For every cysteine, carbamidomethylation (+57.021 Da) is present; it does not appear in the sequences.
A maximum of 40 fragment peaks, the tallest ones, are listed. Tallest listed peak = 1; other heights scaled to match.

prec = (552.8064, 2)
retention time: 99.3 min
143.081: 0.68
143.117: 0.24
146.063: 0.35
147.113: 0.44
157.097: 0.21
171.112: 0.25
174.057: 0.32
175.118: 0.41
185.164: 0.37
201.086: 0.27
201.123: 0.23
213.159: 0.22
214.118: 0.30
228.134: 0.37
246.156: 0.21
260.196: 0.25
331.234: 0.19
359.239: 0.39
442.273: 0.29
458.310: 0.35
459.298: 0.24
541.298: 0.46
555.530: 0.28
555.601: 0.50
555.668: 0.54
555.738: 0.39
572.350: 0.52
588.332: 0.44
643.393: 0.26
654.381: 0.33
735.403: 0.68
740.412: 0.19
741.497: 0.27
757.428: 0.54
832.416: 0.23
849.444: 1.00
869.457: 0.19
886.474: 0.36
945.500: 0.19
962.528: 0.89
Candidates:
* (carb)-VLNFEQAIK - 0.99
Mods: carbamylation on the N-terminus; Chemical formula: C50H81N13O15; Theoretical neutral mass: 1103.5975 Da; Precursor mass error: +0.7 ppm; Backbone bonds with an ion: 7 of 8; Source protein: N-alpha-acetyltransferase 35, NatC auxiliary subunit (NAA35, Q5VZE5); Protein positions: 83-91; Species: Homo sapiens; Neutral mass: 1103.598 Da; Residues whose order the peaks leave open: E5-Q6
Interpreted peaks: 143.08 (b(1)+), 147.11 (y(1)+), 260.20 (y(2)+), 331.23 (y(3)+), 588.33 (y(5)+), 735.40 (y(6)+), 832.42 (y(7)-NH3+), 849.44 (y(7)+), 945.50 (y(8)-NH3+), 962.53 (y(8)+)

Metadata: Material from Homo sapiens was analysed. Conditions of this sample: strain: NB4; material: cells; medium: RPMI-1640; method: label-free nanoLC-MS/MS, Q Exactive, Top10 HCD. Digestion: trypsin. Spectra were acquired by HCD fragmentation.